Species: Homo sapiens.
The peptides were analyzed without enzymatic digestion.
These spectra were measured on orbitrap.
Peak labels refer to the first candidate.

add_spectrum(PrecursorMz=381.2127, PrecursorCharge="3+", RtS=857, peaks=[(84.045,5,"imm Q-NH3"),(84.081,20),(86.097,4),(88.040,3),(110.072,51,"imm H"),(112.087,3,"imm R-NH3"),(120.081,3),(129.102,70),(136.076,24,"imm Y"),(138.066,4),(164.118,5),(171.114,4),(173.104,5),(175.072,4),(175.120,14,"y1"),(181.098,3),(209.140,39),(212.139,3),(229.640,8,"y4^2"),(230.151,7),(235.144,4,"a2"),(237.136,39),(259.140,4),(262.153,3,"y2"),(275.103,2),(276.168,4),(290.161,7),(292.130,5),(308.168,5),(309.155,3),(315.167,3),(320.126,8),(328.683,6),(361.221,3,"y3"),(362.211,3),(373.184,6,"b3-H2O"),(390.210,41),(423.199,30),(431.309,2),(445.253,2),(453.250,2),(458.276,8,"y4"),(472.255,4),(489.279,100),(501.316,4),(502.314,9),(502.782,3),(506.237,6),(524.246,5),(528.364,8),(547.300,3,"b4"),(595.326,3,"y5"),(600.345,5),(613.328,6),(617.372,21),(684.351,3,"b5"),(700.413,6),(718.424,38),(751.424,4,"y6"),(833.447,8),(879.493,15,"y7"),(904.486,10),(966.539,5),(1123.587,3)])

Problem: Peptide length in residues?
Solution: Number of residues: 9.

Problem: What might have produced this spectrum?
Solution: YVQRHPVSR (confidence 0.99)

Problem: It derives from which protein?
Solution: DNA replication licensing factor MCM2 (MCM2, P49736), residues 559 to 567.

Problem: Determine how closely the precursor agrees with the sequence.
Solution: Expected m/z 381.2124; deviation +0.9 ppm.

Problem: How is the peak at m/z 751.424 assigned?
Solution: That peak, m/z 751.424, is y6: the last 6 residues (RHPVSR), charge 1+.